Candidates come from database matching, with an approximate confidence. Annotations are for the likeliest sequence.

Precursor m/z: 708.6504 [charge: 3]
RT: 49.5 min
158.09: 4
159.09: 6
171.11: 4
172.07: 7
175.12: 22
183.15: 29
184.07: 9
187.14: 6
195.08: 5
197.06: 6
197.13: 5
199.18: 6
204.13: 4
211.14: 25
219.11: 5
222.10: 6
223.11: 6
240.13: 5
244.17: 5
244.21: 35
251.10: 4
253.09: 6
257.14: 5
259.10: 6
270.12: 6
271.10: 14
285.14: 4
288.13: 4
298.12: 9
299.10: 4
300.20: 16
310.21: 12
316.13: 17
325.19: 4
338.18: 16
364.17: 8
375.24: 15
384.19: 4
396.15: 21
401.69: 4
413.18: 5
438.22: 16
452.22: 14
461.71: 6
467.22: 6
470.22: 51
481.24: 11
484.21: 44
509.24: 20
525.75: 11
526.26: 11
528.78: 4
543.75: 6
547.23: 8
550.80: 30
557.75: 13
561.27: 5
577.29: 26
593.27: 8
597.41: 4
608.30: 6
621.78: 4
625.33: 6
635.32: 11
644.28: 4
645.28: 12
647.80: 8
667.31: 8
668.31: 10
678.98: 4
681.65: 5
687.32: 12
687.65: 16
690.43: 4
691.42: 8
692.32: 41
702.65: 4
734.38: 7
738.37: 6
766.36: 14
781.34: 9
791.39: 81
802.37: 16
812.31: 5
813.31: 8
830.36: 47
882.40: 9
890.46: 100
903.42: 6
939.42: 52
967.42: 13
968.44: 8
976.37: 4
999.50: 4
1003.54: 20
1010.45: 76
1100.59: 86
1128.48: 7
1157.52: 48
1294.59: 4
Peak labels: 175.12 [y1 +R] | 338.18 [y2 +Y] | 467.22 [y3 +E] | 667.31 [y5 +AE] | 781.34 [y6 +N] | 882.40 [y7 +T] | 939.42 [y8 +G] | 470.22 [y8^2] | 1010.45 [y9 +A] | 1157.52 [y10 +F] | 1294.59 [y11 +H] | 647.80 [y11^2] | 547.23 [b4] | 644.28 [b5 +P] | 830.36 [b6 +W] | 967.42 [b7 +H] | 484.21 [b7^2] | 557.75 [b8^2 +F] | 593.27 [b9^2 +A] | 621.78 [b10^2 +G] | 158.09 [y1-17] | 766.36 [b6-64] | 903.42 [b7-64] | 802.37 [a6] | 687.32 [parent-64^3] | 702.65 [parent-18^3] | 413.18 [internal EPW] | 159.09 [imm. W] | 687.65 [parent-64^3 13C]
First choice: M(+15.99)NREPWHFAGTNAEEYR
Confidence in the match: firm, 99%
Modified residues: oxidation on M1
Precursor error: +0.7 ppm
Share of listed intensity explained: 36%
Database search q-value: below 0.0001
Residues whose order the peaks leave open: M1-E4, A13-E14
Probable co-eluting peptide: C(+57.02)SHQNNAYM(+15.99)TYVTGIC(+57.02)GK [z=3] - 204.13 [y2] | 364.17 [y3] | 635.32 [y6] | 734.38 [y7] | 812.31 [b7]

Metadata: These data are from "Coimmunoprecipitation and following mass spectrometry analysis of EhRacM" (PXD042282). Organism(s): Entamoeba histolytica HM-1:IMSS. Recorded for this sample: strain: HM-1:IMSS; material: trophozoites; genotype: empty vector (pEhEx-HA mock); treatment: DSP crosslinking; medium: BIS medium; extract: anti-HA co-immunoprecipitation eluate. Proteins were digested with trypsin. MS/MS acquired on Orbitrap Fusion Lumos.